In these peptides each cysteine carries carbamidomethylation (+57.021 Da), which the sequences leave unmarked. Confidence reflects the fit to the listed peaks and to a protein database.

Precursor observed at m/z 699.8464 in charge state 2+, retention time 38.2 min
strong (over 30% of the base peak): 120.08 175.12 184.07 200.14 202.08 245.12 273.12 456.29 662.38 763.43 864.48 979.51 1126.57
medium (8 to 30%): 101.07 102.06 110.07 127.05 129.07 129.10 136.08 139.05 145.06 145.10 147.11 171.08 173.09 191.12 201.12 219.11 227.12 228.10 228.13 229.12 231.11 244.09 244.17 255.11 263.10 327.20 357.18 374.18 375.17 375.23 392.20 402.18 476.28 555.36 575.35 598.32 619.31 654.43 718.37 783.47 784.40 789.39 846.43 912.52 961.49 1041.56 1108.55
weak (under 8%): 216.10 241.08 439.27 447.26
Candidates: {"GSGAFDTTSVTSIR": "99%"}
Modifications: none; Monoisotopic mass: 1397.6787 Da; Mass error: -0.3 ppm; Explained intensity: 63%; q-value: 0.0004; Precursor neutral mass: 1397.678 Da; Order taken from the database: G1-S2, S12-I13
Explained peaks: 101.07 -> internal GA-28 | 120.08 -> imm(F) | 127.05 -> b2-18 | 129.07 -> internal GA | 145.06 -> b2 | 175.12 -> y1 | 184.07 -> b3-18 | 191.12 -> internal AF-28 | 201.12 -> internal VT | 202.08 -> b3 | 216.10 -> internal SGA | 219.11 -> internal AF | 245.12 -> a4 | 255.11 -> b4-18 | 263.10 -> internal FD | 273.12 -> b4 | 375.23 -> y3 | 402.18 -> b5-18 | 476.28 -> y4 | 575.35 -> y5 | 619.31 -> y12-17^2 | 662.38 -> y6 | 763.43 -> y7 | 864.48 -> y8 | 961.49 -> y9-18 | 979.51 -> y9 | 1108.55 -> y10-18 | 1126.57 -> y10

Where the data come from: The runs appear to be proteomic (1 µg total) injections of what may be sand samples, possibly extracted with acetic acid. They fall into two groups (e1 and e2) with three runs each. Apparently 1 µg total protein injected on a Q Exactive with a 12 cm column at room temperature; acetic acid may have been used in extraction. Cleavage enzyme: trypsin. Fragmentation method: HCD.